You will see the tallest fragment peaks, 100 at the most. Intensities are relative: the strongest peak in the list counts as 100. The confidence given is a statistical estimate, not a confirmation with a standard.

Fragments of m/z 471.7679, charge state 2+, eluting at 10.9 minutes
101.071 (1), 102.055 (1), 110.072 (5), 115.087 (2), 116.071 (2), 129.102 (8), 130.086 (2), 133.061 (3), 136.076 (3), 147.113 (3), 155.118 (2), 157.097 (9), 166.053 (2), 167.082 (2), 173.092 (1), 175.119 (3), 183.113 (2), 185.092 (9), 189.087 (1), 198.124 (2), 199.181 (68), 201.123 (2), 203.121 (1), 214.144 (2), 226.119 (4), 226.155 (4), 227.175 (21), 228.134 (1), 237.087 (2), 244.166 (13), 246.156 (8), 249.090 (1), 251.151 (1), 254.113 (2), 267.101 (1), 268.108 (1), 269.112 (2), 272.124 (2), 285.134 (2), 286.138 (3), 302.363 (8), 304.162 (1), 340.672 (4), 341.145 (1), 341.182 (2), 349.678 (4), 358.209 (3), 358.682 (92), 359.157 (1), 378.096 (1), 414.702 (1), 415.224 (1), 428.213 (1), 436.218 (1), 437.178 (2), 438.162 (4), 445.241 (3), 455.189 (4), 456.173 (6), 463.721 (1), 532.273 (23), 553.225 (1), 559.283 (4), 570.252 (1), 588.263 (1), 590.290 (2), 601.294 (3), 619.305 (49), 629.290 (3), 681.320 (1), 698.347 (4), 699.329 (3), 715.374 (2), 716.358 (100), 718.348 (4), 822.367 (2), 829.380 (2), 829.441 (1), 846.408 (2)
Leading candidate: ILPSSSNPK
Match confidence: confident
Alternatives: nothing close
PTMs: none | Chemical formula: C41H71N11O14 | Theoretical neutral mass: 941.5182 Da | Share of listed intensity explained: 79% | Protein: Cytochrome d ubiquinol oxidase subunit II (cydB, A0AAN5PHH7) | Protein positions: 313-321 | Species: Legionella pneumophila | Residues whose order the peaks leave open: none
Fragment ions:
mz,ion
147.11,y1
244.17,y2
358.21,y3
445.24,y4
532.27,y5
619.31,y6
716.36,y7
358.68,y7²⁺
829.44,y8
415.22,y8²⁺
227.18,b2
129.10,y1-H2O
130.09,y1-NH3
226.16,y2-H2O
341.18,y3-NH3
428.21,y4-NH3
601.29,y6-H2O
698.35,y7-H2O
699.33,y7-NH3
349.68,y7-H2O²⁺
199.18,a2
157.10,PS-CO internal
167.08,PS-H2O internal
185.09,PS internal
254.11,PSS-H2O internal
272.12,PSS internal
359.16,PSSS internal
570.25,PSSSNP internal

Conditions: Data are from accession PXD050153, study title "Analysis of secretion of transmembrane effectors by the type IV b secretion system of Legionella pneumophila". The biological material was derived from Legionella pneumophila. enzyme=trypsin. Mass spectrometer: Q Exactive. Fragmentation method: HCD.